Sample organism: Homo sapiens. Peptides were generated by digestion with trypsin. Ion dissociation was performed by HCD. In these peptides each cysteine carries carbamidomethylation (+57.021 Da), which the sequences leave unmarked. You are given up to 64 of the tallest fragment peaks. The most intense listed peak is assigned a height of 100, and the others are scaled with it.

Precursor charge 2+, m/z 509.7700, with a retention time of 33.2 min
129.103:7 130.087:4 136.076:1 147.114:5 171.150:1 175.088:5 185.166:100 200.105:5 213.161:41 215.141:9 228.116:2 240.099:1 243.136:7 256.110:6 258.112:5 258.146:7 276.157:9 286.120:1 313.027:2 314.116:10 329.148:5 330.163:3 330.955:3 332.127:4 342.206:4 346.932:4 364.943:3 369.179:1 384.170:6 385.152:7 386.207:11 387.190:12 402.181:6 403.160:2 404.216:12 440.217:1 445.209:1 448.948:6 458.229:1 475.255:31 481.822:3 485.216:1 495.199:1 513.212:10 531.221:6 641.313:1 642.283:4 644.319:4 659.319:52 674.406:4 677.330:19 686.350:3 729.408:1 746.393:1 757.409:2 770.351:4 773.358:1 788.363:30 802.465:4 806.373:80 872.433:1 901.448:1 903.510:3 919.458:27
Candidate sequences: {"VLECLQQ[Deamidated]K": "very strong, 99%"}
PTMs: deamidation on Q7
Formula: C43H75N11O15S
Monoisotopic mass: 1017.5165 Da
Mass error: +8.8 ppm
Intensity explained: 64%
Source protein: Regulator of telomere elongation helicase 1 (RTEL1, Q9NZ71)
Location: 28-35
Annotation: 147.114 y1 | 276.157 y2 | 404.216 y3 | 677.330 y5 | 806.373 y6 | 919.458 y7 | 213.161 b2 | 342.206 b3 | 872.433 b7 | 129.103 y1-18 | 130.087 y1-17 | 258.146 y2-18 | 386.207 y3-18 | 387.190 y3-17 | 788.363 y6-18 | 901.448 y7-18 | 185.166 a2 | 215.141 internal-LE-28 | 243.136 internal-LE | 258.112 internal-QQ[Deamidated] | 402.181 internal-CLQ